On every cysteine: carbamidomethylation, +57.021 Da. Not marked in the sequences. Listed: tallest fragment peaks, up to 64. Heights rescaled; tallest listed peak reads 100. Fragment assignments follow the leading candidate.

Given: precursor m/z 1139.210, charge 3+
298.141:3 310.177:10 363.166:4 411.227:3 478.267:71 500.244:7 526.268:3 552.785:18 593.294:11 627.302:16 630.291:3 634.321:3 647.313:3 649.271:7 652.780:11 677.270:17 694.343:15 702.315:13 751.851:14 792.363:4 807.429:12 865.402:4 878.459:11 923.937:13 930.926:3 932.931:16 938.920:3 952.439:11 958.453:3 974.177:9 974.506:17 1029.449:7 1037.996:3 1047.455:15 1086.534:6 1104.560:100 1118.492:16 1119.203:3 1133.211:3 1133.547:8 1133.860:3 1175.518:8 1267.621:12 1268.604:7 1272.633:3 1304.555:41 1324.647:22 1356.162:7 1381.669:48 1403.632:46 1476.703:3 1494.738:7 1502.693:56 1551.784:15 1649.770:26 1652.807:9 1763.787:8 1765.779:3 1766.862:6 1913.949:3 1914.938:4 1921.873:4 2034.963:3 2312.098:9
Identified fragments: 1104.560 [y10], 478.267 [y4], 1502.693 [b15], 1381.669 [y13], 1403.632 [b14], 1304.555 [b13], 1649.770 [b16], 1324.647 [y12], 552.785 [y10^2], 677.270 [b6], 1118.492 [b11], 627.302 [int PEALTD], 932.931 [b18^2], 1551.784 [y15], 694.343 [y6], 1047.455 [b10], 751.851 [b15^2], 702.315 [b14^2], 1267.621 [y11], 807.429 [y7], 652.780 [b13^2], 952.439 [b19-H2O^2], 593.294 [y5], 878.459 [y8], 310.177 [y2], 1652.807 [y16], 1763.787 [b17], 1133.547 [p-NH3^3], 1175.518 [b12], 649.271 [a6], 1029.449 [b10-H2O], 1494.738 [y14], 1766.862 [y17], 363.166 [int FNT], 1914.938 [y18 M+1], 1921.873 [b19], 634.321 [y11^2], 298.141 [int PEA], 411.227 [int PEAL], 2034.963 [b20], 1913.949 [y18], 1133.211 [p-H2O^3]
Top hit: GYS(fo)FGHPSSVAGEVVFNTGLGGYPEALTDPAYK
Match probability: 30%
Close rivals: (fo)-GYSFGHPSSVAGEVVFNTGLGGYPEALTDPAYK (prob. 20%); GYSFGHPS(fo)SVAGEVVFNTGLGGYPEALTDPAYK (prob. 15%); GYSFGHPSS(fo)VAGEVVFNTGLGGYPEALTDPAYK (prob. 15%)
Same sequence; the site is what is uncertain.
Precursor neutral mass: 3414.608 Da

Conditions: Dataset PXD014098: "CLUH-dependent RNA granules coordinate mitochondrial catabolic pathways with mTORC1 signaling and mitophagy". The sample derives from Mus musculus. Proteins were subjected to digestion with trypsin. Instrument: Q Exactive (fragmentation by HCD).